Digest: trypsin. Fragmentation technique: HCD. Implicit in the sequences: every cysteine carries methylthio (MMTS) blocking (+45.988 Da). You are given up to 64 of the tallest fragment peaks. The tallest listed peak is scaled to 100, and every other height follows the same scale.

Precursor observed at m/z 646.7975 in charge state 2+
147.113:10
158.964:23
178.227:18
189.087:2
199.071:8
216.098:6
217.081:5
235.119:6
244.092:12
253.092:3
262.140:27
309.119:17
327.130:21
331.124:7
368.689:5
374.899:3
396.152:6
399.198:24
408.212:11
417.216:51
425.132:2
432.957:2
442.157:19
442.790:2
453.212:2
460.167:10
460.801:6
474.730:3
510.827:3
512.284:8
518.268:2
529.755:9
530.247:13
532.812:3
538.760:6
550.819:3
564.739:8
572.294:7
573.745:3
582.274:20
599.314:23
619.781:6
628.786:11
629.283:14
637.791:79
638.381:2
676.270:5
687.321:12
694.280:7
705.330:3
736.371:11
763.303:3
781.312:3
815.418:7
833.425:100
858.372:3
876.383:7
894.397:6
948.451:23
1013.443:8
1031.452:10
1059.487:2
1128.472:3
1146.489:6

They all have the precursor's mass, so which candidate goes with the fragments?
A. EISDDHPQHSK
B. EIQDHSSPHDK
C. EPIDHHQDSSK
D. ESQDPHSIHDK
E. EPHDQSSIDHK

Choice D (ESQDPHSIHDK).

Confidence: 99%
Peaks accounted for:
y1	147.113
a2	189.087
b2-18	199.071
internal SQ	216.098
b2	217.081
internal PH	235.119
internal QD	244.092
internal HD	253.092
y2	262.140
b3-18	327.130
internal SQD	331.124
y6^2	368.689
y3	399.198
y7-18^2	408.212
y7^2	417.216
b4-18	442.157
internal SIHD	453.212
b4	460.167
y8^2	474.730
y4	512.284
y9-18^2	529.755
y9-17^2	530.247
y9^2	538.760
b10-18^2	564.739
internal PHSIH	572.294
b10^2	573.745
y10^2	582.274
y5	599.314
parent-18^2	637.791
b6-18	676.270
internal PHSIHD	687.321
b6	694.280
y6	736.371
b7-18	763.303
b7	781.312
y7-18	815.418
y7	833.425
b8-18	876.383
b8	894.397
y8	948.451
b9-18	1013.443
b9	1031.452
y9-17	1059.487
b10-18	1128.472
b10	1146.489